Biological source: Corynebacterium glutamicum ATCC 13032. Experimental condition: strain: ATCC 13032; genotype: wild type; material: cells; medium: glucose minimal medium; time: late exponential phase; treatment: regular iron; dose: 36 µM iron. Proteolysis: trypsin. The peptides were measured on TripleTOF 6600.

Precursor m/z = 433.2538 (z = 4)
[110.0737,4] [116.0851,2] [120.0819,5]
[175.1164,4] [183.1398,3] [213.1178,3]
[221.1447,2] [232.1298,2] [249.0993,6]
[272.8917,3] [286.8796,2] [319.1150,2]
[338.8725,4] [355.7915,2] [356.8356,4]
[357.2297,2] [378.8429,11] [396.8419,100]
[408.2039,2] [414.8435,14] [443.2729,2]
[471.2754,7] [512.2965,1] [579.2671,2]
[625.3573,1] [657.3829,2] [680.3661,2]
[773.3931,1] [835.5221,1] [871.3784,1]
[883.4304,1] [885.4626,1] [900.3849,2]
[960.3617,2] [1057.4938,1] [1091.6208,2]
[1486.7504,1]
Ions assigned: 110.0737 (imm(H)), 120.0819 (b2-NH3++), 175.1164 (y1), 357.2297 (b3), 443.2729 (a4), 471.2754 (b4), 512.2965 (y4), 835.5221 (y7)
Interpretation: VRTNPVLDPLLSIHR 0.90
Modified residues: none; Calculated mass: 1728.9999 Da; Precursor error: -8.0 ppm; Measured neutral mass: 1728.986 Da